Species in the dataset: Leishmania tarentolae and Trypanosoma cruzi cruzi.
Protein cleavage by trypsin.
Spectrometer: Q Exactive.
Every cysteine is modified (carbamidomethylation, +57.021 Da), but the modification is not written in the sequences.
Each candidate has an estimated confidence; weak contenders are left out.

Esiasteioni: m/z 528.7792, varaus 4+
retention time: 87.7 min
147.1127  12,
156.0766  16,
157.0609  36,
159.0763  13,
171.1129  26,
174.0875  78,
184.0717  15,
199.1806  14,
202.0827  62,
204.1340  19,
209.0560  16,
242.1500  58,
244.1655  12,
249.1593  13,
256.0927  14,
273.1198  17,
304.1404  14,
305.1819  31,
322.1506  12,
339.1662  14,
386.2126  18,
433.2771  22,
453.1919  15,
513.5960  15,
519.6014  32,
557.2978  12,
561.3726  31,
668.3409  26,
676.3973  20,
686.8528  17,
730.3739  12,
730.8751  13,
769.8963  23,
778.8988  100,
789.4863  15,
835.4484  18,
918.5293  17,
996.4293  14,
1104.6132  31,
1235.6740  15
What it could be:
* NSAGLLPSHMWEIDKKTGK - very strong
Calculated monoisotopic mass: 2111.0834 Da
Error: +2.0 ppm
Share of listed intensity explained: 78%
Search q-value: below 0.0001
From protein: Uncharacterized protein (LtaPh_2719700, A0A640KKQ5)
Observed mass: 2111.088 Da
Order not shown by the fragments: N1-S2, G4-L5, H9-M10
Ions assigned:
y13(2+)	778.90
a2	174.09
b2	202.08
internal AGL	242.15
y13(3+)	519.60
y5	561.37
y9	1104.61
y3	305.18
internal GL	171.11
y13-18(2+)	769.90
y4	433.28
y6	676.40
y2	204.13
y14(2+)	835.45
y11(2+)	686.85
y8	918.53
b3	273.12
b2-18	184.07
y7	789.49
internal PSHM	453.19
b3-17	256.09
internal PSH-18	304.14
internal SA	159.08
y12(2+) isotope	730.88
y12(2+)	730.37
internal PSH	322.15
y14(3+)	557.30
y1	147.11